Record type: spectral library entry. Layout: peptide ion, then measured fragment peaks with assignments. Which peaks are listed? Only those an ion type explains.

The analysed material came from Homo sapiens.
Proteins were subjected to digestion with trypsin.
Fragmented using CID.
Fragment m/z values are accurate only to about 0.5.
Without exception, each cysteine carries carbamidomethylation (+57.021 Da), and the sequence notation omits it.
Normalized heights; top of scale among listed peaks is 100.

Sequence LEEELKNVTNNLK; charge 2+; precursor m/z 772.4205
372.3 , 14 [b3]
488.3 , 14 [y4]
501.3 , 19 [b4]
589.3 , 51 [y5]
590.4 , 13 [y5 isotope]
614.4 , 22 [b5]
651.5 , 94 [y11++]
688.5 , 34 [y6]
699.7 , 32 [b12++]
724.7 , 13 [b6-H2O]
763.9 , 79 [parent-H2O++]
785.5 , 15 [y7-NH3]
802.5 , 100 [y7]
803.6 , 23 [y7 isotope]
839.4 , 14 [b7-NH3]
913.6 , 12 [y8-NH3]
930.6 , 60 [y8]
931.6 , 18 [y8 isotope]
955.7 , 28 [b8]
956.6 , 12 [b8 isotope]
1043.7 , 37 [y9]
1044.8 , 18 [y9 isotope]
1056.7 , 21 [b9]
Probability correct: 0.99

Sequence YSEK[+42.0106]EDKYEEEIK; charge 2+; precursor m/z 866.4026
260.2 , 13 [y2]
371.3 , 15 [y3-H2O]
500.4 , 9 [y4-H2O]
518.3 , 23 [y4]
550.3 , 15 [b4]
647.5 , 24 [y5]
661.4 , 10 [b5-H2O]
677.1 , 85 [y10++]
679.4 , 17 [b5]
732.6 , 42 [y11-H2O++]
737.0 , 33 [b11++]
741.6 , 57 [y11++]
776.5 , 19 [b6-H2O]
810.5 , 50 [y6]
811.5 , 22 [y6 isotope]
857.6 , 100 [parent-H2O++]
922.6 , 11 [b7]
938.6 , 58 [y7]
939.6 , 30 [y7 isotope]
1036.6 , 9 [y8-NH3]
1053.7 , 45 [y8]
1054.6 , 22 [y8 isotope]
1067.5 , 11 [b8-H2O]
1085.6 , 22 [b8]
1086.7 , 10 [b8 isotope]
1164.7 , 11 [y9-H2O]
1182.7 , 43 [y9]
1183.7 , 21 [y9 isotope]
1214.6 , 36 [b9]
1215.6 , 19 [b9 isotope]
1343.7 , 29 [b10]
1344.8 , 24 [b10 isotope]
1352.8 , 14 [y10]
1353.8 , 8 [y10 isotope]
1454.8 , 10 [b11-H2O]
1455.8 , 8 [b11-H2O isotope]
1472.7 , 63 [b11]
1473.7 , 43 [b11 isotope]
1568.9 , 9 [y12]
1585.9 , 30 [b12]
1586.9 , 30 [b12 isotope]
Probability correct: 0.90